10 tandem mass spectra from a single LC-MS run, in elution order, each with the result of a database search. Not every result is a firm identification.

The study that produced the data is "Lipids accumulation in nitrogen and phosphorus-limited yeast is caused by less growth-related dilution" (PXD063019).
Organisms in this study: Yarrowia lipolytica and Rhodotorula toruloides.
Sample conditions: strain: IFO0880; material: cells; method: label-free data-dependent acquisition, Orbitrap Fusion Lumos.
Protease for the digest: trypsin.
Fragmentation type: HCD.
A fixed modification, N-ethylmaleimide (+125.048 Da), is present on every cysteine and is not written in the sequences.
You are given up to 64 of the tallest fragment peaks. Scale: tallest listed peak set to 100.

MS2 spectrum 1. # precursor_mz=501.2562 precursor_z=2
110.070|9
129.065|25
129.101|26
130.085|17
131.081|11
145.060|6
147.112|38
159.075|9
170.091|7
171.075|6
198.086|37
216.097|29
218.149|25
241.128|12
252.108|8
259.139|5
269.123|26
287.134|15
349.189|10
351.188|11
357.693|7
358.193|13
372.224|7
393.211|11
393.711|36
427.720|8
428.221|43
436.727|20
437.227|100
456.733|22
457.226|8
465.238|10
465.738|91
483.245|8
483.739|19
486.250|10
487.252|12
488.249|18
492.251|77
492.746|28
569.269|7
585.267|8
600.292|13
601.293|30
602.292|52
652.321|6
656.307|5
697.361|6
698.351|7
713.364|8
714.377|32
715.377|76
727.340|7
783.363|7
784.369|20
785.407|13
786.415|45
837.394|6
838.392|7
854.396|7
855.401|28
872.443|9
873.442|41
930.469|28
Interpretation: AGSALNHMAK selected as M+2 - 99%
Elemental formula: C41H70N14O13S
Explained peaks: {"602.292": "y5 iso2", "147.112": "y1", "198.086": "b3-H2O", "601.293": "y5 iso1", "216.097": "b3", "129.101": "y1-H2O", "269.123": "b4-H2O", "129.065": "b2", "218.149": "y2", "130.085": "y1-NH3", "287.134": "b4", "600.292": "y5", "349.189": "y3", "486.250": "y4", "110.070": "imm. H", "259.139": "a4"}

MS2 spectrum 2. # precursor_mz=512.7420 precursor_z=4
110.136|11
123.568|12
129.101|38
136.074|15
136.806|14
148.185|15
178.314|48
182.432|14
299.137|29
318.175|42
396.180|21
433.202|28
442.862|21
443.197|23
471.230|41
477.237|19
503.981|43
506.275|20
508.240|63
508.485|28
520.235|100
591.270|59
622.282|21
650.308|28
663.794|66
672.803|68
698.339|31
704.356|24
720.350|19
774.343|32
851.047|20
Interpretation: KGDTVTM[+15.9949]HYHGTLASN[+0.9840]GNK - 75%; or KGDTVTMHYH[+15.9949]GTLASN[+0.9840]GNK - 15%
The doubt is over which residue is modified.
Explained peaks (best match): {"520.235": "y5", "672.803": "b12²⁺", "663.794": "b12-H2O²⁺", "508.240": "precursor-H2O⁴⁺", "591.270": "y6", "318.175": "y3", "129.101": "y1-H2O", "774.343": "y14²⁺", "433.202": "y4", "508.485": "precursor-NH3⁴⁺", "650.308": "y12²⁺", "704.356": "y7", "622.282": "b11²⁺", "396.180": "b10³⁺", "720.350": "b13-H2O²⁺", "136.074": "imm. Y"}

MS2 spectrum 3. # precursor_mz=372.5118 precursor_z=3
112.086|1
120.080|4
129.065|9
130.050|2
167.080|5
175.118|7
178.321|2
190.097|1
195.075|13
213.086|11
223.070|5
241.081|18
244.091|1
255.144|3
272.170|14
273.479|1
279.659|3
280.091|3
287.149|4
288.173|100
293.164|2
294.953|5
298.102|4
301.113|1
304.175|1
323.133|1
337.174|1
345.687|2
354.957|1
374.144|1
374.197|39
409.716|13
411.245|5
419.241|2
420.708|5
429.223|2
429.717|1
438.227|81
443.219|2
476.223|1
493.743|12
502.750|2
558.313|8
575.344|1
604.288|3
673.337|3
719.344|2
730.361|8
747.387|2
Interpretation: EE[-18.0106]GAGDFRPR - 75%; or E[-18.0106]EGAGDFRPR - 15%
The doubt is over which residue is modified.
Explained peaks (best match): {"288.173": "y4²⁺", "438.227": "y8²⁺", "374.197": "y6²⁺", "241.081": "b2", "272.170": "y2", "409.716": "y7²⁺", "493.743": "y9²⁺", "213.086": "a2", "129.065": "internal GA", "730.361": "y6-NH3", "558.313": "y4-NH3", "175.118": "y1", "223.070": "b2-H2O", "411.245": "y3-NH3", "298.102": "b3", "120.080": "imm. F", "255.144": "y2-NH3", "279.659": "y4-NH3²⁺", "280.091": "b3-H2O", "673.337": "y5-NH3", "345.687": "y5²⁺", "429.223": "y8-H2O²⁺", "747.387": "y6", "304.175": "internal FR", "429.717": "y8-NH3²⁺", "337.174": "y5-NH3²⁺", "301.113": "internal GAGD", "112.086": "imm. R-NH3", "575.344": "y4", "244.091": "internal AGD", "273.479": "y7³⁺", "476.223": "internal GDFR"}

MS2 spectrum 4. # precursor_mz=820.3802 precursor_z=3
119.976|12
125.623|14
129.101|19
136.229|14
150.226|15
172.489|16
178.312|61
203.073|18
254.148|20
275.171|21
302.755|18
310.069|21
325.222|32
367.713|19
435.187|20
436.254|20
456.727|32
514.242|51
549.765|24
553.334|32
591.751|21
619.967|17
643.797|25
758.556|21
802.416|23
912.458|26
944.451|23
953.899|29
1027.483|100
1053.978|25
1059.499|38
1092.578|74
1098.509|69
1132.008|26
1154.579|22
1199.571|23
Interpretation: VPGVTVFDEDNSTAN[+0.9840]GADSHAVAGK - 90%
Elemental formula: C103H159N29O41
Explained peaks: {"1027.483": "y11", "1098.509": "y12", "514.242": "y11²⁺", "1059.499": "b10", "456.727": "y10²⁺", "553.334": "b6", "953.899": "y19²⁺", "912.458": "y10", "1132.008": "y23²⁺", "1053.978": "y21²⁺", "643.797": "y14²⁺", "549.765": "y12²⁺", "1199.571": "y13", "275.171": "y3", "436.254": "b5-H2O", "254.148": "b3", "129.101": "y1-H2O"}

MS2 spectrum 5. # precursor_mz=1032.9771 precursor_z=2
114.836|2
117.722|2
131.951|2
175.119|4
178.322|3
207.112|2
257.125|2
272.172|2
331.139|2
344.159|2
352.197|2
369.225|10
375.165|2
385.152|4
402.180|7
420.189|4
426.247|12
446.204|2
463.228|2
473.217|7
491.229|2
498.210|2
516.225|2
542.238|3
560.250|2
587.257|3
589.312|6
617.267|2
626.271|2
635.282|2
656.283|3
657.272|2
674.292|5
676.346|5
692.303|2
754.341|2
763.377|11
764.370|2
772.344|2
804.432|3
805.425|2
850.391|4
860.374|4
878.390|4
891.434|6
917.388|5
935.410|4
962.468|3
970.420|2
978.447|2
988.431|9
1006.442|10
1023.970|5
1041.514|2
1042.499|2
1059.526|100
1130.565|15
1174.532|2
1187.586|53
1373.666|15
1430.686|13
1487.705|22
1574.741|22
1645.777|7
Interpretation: SFGGAASGGWGAPAQSSYGPPR - 99%
Elemental formula: C91H129N27O29
Explained peaks: {"1059.526": "y10", "1187.586": "y12", "1487.705": "y15", "1574.741": "y16", "1373.666": "y13", "1130.565": "y11", "1430.686": "y14", "426.247": "y4", "763.377": "y7", "1006.442": "b12", "369.225": "y3", "988.431": "b12-H2O", "402.180": "b5-H2O", "473.217": "b6-H2O", "1645.777": "y17", "891.434": "y8", "589.312": "y5", "676.346": "y6", "674.292": "b9-H2O", "917.388": "b11-H2O", "1023.970": "precursor-H2O²⁺", "878.390": "b10", "420.189": "b5", "935.410": "b11", "850.391": "y18-NH3²⁺", "175.119": "y1", "860.374": "b10-H2O", "962.468": "y9", "491.229": "b6", "207.112": "a2", "560.250": "b7-H2O", "272.172": "y2", "617.267": "b8-H2O", "352.197": "y3-NH3", "635.282": "b8", "1041.514": "y10-H2O", "257.125": "internal GGAA", "331.139": "b4-H2O", "1174.532": "b14", "1042.499": "y10-NH3", "692.303": "b9", "978.447": "a12"}

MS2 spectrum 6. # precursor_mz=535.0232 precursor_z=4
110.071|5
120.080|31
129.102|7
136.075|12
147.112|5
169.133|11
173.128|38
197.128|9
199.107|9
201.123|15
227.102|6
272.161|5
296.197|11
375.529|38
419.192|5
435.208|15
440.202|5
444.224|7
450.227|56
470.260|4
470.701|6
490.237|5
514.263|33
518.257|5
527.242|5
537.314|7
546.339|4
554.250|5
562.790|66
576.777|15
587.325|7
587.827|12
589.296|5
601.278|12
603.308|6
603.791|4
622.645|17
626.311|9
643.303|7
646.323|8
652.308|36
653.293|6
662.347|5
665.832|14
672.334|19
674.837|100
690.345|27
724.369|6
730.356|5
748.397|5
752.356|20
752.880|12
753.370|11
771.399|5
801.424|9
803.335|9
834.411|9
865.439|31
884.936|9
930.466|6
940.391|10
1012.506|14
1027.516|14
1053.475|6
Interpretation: TLEHN[+0.9840]GVLFPPEYTPHGVK selected as M+1 - 85%
Elemental formula: C99H146N24O29
Explained peaks: {"562.790": "y10²⁺", "375.529": "y10³⁺", "514.263": "y9²⁺", "865.439": "b8", "120.080": "imm. F", "752.356": "b7", "1012.506": "b9", "1027.516": "y9", "136.075": "imm. Y", "801.424": "y7", "197.128": "b2-H2O", "537.314": "y5", "129.102": "y1-H2O", "653.293": "b6", "930.466": "y8", "147.112": "y1", "110.071": "imm. H"}

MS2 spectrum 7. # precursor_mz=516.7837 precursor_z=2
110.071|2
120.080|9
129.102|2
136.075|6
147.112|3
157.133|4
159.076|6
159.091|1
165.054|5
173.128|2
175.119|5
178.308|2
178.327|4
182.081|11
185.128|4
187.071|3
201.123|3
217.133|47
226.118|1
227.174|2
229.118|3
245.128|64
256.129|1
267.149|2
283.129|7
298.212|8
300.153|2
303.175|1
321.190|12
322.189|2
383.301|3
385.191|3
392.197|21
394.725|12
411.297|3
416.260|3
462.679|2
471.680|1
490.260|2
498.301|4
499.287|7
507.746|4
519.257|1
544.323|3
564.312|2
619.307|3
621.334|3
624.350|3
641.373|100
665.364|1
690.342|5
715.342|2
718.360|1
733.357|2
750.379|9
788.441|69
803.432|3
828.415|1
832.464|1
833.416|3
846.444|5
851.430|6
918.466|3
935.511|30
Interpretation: PFFPQLQR - 99%
Elemental formula: C50H73N13O11
Explained peaks: {"641.373": "y5", "788.441": "y6", "245.128": "b2", "217.133": "a2", "935.511": "y7", "392.197": "b3", "321.190": "y5²⁺", "394.725": "y6²⁺", "120.080": "imm. F", "175.119": "y1", "544.323": "y4", "624.350": "y5-NH3", "416.260": "y3", "226.118": "internal PQ", "303.175": "y2"}

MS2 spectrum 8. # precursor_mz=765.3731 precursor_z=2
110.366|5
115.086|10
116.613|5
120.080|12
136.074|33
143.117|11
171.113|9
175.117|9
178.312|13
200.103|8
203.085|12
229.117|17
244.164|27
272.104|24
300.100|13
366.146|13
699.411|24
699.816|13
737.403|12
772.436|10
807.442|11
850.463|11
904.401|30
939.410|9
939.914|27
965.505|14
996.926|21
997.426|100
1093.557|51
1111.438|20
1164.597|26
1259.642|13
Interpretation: MAYAGADFTNSLLR - 90%
Elemental formula: C67H104N18O21S
Explained peaks: {"1093.557": "y10", "136.074": "imm. Y", "1164.597": "y11", "1111.438": "b11-H2O", "965.505": "y8", "366.146": "b3", "120.080": "imm. F", "203.085": "b2", "850.463": "y7", "175.117": "y1", "200.103": "internal AGA"}

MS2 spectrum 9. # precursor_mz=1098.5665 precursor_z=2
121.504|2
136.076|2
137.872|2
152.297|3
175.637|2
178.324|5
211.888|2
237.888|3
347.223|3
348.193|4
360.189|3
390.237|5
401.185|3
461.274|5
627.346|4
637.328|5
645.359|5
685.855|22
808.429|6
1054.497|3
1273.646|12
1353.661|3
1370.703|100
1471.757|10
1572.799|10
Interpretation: LLYAYTTPPPESALTAFANR - 90%
Elemental formula: C102H154N24O30
Explained peaks: {"1370.703": "y13", "685.855": "y13²⁺", "1273.646": "y12", "1572.799": "y15", "1471.757": "y14", "808.429": "b7-H2O", "637.328": "y12²⁺", "390.237": "b3", "461.274": "b4", "348.193": "internal LYA", "136.076": "imm. Y"}

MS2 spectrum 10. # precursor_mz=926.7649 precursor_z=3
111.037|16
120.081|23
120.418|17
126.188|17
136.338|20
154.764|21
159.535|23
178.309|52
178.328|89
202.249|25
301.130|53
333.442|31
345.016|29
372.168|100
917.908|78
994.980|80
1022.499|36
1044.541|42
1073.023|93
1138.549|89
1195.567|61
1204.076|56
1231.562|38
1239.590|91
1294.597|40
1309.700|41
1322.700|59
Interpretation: NWAMMGVANGQN[+0.9840]GHVYITDLDTIEK - 45%; or NWAMMGVAN[+0.9840]GQNGHVYITDLDTIEK - 35%
The doubt is over which residue is modified.
Explained peaks (best match): {"372.168": "b3", "1073.023": "y20²⁺", "1239.590": "y23²⁺", "1138.549": "y21²⁺", "994.980": "y18²⁺", "1195.567": "y22-NH3²⁺", "1204.076": "y22²⁺", "301.130": "b2", "1309.700": "y11"}